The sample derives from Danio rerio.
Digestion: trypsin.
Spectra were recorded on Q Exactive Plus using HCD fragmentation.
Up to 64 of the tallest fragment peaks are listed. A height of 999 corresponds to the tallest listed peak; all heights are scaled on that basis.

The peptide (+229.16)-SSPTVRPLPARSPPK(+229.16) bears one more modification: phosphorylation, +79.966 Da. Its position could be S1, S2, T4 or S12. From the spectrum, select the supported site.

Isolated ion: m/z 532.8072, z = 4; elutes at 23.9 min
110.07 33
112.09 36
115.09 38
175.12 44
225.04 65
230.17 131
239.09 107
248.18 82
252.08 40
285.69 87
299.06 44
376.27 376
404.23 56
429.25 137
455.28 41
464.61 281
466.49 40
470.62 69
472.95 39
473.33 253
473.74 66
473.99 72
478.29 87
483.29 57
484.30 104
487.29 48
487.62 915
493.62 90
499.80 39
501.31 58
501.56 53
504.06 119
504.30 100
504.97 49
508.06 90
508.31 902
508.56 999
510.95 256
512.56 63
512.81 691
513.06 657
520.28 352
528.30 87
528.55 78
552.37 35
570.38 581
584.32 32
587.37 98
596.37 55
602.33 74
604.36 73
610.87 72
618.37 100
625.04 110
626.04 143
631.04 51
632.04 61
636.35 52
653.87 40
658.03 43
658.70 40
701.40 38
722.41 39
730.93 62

The peptide is (+229.16)-SSPTVRPLPARS(+79.97)PPK(+229.16), with the modification on S12. b6(2+) at 429.25, b11(3+) at 464.61 and b10(2+) at 618.37 can be explained by S12 but not by T4. Evidence: b6(2+) at 429.25, b11(3+) at 464.61 and b10(2+) at 618.37. Fits S12. Does not fit S2. The site that agrees with b6(2+) at 429.25, b11(3+) at 464.61 and b10(2+) at 618.37 is S12 and not S1.

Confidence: 99%
Assignments: imm R-NH3 112.09, tag ion 230.17, y3(2+) 285.69, y1 376.27, b2 404.23, b6(2+) 429.25, b11(3+) 464.61, y2 473.33, prec-H3PO4(4+) 508.31, prec-H3PO4(4+)+i 508.56, b12(3+) 520.28, prec-H2O(4+) 528.30, prec-NH3(4+) 528.55, y3-H2O 552.37, y3 570.38, b4-H2O 584.32, y9-H3PO4(2+) 587.37, b4 602.33, b10(2+) 618.37, y9(2+) 636.35, b5 701.40, b12-H3PO4(2+) 730.93